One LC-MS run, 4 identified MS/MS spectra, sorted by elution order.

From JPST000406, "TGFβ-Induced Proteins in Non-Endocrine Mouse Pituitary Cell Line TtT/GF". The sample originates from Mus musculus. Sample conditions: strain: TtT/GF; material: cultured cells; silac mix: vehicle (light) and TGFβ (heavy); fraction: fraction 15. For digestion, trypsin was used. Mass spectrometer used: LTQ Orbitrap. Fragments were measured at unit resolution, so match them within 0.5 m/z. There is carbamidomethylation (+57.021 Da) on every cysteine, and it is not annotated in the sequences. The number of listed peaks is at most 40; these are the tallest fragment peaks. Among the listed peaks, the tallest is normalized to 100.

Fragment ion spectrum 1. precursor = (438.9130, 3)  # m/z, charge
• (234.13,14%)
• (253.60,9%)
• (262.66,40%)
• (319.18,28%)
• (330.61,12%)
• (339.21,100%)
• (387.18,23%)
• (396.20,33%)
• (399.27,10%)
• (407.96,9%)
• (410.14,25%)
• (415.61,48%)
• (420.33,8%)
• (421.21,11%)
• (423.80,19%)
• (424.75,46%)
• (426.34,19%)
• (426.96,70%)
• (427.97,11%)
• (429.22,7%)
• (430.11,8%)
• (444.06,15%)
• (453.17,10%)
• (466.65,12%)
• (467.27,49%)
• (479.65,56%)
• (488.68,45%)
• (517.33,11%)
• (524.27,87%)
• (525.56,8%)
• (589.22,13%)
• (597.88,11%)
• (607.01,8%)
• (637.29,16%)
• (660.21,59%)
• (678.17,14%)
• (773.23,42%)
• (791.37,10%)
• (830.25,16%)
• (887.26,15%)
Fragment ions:
- 339.21: y3 +GTR(+6.02)
- 410.14: y4 +A
- 467.27: y5 +G
- 234.13: y5²⁺
- 524.27: y6 +G
- 262.66: y6²⁺
- 637.29: y7 +L
- 319.18: y7²⁺
- 678.17: b6
- 791.37: b7 +L
- 424.75: b8²⁺ +G
- 453.17: b9²⁺ +G
- 488.68: b10²⁺ +A
- 517.33: b11²⁺ +G
- 253.60: y6-H2O²⁺
- 589.22: b5-H2O
- 330.61: b6-H2O²⁺
- 387.18: b7-H2O²⁺
- 396.20: b7²⁺ or y12³⁺
Possible peptides:
  ELQHVALGGAGTR(+6.02) [very high, 99%]
Order not shown by the fragments: E1-A6, T12-R13

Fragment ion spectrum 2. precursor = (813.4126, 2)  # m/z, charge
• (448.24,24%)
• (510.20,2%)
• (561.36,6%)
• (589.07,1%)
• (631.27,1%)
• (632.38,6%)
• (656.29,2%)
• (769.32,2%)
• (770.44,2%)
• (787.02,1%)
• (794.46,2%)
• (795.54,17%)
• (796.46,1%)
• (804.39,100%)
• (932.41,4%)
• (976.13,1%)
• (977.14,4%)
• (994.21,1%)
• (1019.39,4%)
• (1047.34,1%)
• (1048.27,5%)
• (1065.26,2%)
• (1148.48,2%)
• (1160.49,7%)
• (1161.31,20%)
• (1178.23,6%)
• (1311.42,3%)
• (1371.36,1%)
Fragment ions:
- 448.24: y4
- 561.36: y5 +L
- 632.38: y6 +A
- 795.54: y7 +Y
- 932.41: y8 +H
- 1019.39: y9 +S
- 1311.42: y11 +YE
- 656.29: y11²⁺
- 994.21: b7
- 1065.26: b8 +A
- 1178.23: b9 +L
- 589.07: b4-H2O
- 977.14: b7-NH3
- 1047.34: b8-H2O
- 1048.27: b8-NH3
- 1160.49: b9-H2O
- 1161.31: b9-NH3
- 804.39: p-H2O²⁺
- 796.46: y7 13C
Possible peptides:
  QWYESHYALPLGR(+6.02) [very high, 99%]
From protein: Small ribosomal subunit protein eS8 (Rps8, P62242); Order not shown by the fragments: Q1-W2, Y3-E4, P10-R13

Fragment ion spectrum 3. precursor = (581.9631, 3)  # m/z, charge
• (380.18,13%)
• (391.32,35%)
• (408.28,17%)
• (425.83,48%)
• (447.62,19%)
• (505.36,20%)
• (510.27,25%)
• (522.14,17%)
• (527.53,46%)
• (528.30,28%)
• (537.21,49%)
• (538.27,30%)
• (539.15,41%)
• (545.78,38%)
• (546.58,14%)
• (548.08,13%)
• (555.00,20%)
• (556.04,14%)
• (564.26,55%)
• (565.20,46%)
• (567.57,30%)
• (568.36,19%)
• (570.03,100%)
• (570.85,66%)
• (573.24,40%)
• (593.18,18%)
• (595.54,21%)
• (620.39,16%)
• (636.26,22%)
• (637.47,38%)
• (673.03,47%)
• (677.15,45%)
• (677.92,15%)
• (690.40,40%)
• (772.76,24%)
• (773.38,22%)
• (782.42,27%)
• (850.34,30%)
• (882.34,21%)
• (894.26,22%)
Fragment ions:
- 391.32: y3 +PLR(+6.02)
- 505.36: y4 +N
- 850.34: y7 +CGQ
- 425.83: y7²⁺
- 593.18: b5
- 447.62: b8²⁺ +PGF
- 620.39: b11²⁺ +CGQ
- 677.15: b12²⁺ +N
- 782.42: b14²⁺ +PL
- 773.38: b14-H2O²⁺
- 527.53: y9²⁺ or b9²⁺
- 690.40: y6 or b6
Possible peptides:
  DHINLPGFCGQNPLR(+6.02) [very high, 99%]
Order not shown by the fragments: D1-L5, P6-F8, C9-Q11, P13-L14

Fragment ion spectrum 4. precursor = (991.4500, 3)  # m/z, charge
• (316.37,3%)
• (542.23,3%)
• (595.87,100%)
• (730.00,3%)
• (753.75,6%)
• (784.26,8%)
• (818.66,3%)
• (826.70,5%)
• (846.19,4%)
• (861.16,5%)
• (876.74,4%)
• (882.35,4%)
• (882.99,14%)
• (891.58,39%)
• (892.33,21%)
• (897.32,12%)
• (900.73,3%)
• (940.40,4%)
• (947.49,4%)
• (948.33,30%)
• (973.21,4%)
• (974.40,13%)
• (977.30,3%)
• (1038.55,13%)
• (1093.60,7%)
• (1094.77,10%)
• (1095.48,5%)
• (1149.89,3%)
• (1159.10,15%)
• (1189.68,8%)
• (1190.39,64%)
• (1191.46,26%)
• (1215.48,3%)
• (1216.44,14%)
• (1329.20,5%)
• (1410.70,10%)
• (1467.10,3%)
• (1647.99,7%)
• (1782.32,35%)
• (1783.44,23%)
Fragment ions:
- 542.23: y4
- 784.26: y6 +QN
- 897.32: y7 +I
- 1093.60: y9 +PV
- 1190.39: y10 +P
- 595.87: y10²⁺
- 753.75: y12²⁺ +WE
- 846.19: y14²⁺ +GE
- 1782.32: b14
- 891.58: b14²⁺
- 940.40: b15²⁺ +P
- 1038.55: b17²⁺ +PV
- 1094.77: b18²⁺ +I
- 1159.10: b19²⁺ +Q
- 1216.44: b20²⁺ +N
- 1329.20: b22²⁺ +PE
- 882.99: b14-H2O²⁺
- 1149.89: b19-H2O²⁺
- 1410.70: b23²⁺ or y23-H2O²⁺
- 1191.46: y10 13C
- 1783.44: b14 13C
Possible peptides:
  K(+6.02)PEDWDEEMDGEWEPPVIQNPEYK(+6.02) [high, 90%]
From protein: Calreticulin (Calr, P14211); Order not shown by the fragments: K1-D10, G11-E12, W13-E14, P16-V17, P21-E22, Y23-K24